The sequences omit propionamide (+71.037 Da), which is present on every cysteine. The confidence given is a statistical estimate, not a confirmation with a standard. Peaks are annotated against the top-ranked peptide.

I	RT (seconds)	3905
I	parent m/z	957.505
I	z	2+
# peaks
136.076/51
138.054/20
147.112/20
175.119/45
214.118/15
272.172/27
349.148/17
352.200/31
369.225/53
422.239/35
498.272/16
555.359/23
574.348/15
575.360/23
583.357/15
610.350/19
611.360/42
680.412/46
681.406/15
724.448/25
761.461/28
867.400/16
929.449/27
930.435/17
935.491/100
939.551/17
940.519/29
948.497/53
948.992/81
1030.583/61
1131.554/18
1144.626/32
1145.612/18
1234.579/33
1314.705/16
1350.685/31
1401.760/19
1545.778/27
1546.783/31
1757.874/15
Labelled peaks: 136.076: immonium Y | 175.119: y1 | 272.172: y2 | 349.148: b3 | 352.200: y3-NH3 | 369.225: y3 | 583.357: y5 | 680.412: y6 | 867.400: b8 | 948.497: prec-H2O^2 | 948.992: prec-NH3^2 | 1030.583: y10-NH3 | 1144.626: y11-NH3 | 1401.760: y14-NH3 | 1545.778: b15 | 1546.783: b15 M+1
Plausible peptides: {"YGQFSGLNPGGRPITPPR": "90%"}
Modifications: none | Calculated monoisotopic mass: 1912.9908 Da | Explained intensity: 49% | Backbone bonds with an ion: 7 of 17 | Protein's organism: Homo sapiens | Measured neutral mass: 1912.995 Da

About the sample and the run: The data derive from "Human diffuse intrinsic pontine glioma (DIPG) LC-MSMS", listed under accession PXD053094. The sample was obtained from Homo sapiens. Sample details: material: anti-Flag immunoprecipitate from whole-cell lysate; extract: Flag affinity pull-down, SDS-PAGE gel bands. Enzyme: trypsin. The mass spectrometer used was Q Exactive HF, with HCD as the fragmentation method.